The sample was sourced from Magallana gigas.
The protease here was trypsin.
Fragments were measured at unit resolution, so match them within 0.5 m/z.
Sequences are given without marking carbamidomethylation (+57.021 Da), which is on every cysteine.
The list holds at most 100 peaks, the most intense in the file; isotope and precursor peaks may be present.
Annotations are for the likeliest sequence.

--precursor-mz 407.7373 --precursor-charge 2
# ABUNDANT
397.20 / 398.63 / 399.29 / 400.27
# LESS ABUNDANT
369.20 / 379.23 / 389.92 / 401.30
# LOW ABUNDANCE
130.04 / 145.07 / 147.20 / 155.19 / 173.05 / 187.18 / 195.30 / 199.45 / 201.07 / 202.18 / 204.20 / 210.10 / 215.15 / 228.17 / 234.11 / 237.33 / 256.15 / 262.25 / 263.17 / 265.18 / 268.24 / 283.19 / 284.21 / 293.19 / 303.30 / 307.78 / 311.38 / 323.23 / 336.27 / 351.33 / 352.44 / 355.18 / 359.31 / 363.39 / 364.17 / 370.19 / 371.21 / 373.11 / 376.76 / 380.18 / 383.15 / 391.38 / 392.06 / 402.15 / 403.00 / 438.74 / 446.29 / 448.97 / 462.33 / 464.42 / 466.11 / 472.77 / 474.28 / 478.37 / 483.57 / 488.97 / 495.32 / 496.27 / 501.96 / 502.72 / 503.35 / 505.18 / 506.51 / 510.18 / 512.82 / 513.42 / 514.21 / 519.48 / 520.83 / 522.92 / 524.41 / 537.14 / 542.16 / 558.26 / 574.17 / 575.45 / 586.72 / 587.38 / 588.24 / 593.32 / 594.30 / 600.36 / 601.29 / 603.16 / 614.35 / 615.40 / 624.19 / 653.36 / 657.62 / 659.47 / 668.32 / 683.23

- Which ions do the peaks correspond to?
  307.78: y_6++
397.20: b_4-H2O
398.63: parent-H2O++
400.27: y_4
401.30: y_4 M+1
614.35: y_6
615.40: y_6 M+1

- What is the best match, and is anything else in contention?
  EATIPVGK
P(correct): 95%

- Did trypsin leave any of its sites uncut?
  Zero missed sites.

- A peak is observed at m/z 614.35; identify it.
  Peak at m/z 614.35, assigned y_6: the last 6 residues (TIPVGK), charge 1+.

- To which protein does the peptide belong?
  Dihydrolipoamide acetyltransferase component of pyruvate dehydrogenase complex (A0A8W8IKB9), residues 250 to 257; the same sequence is also encoded elsewhere (other genes: 3).

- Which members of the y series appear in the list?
  y4 and y6.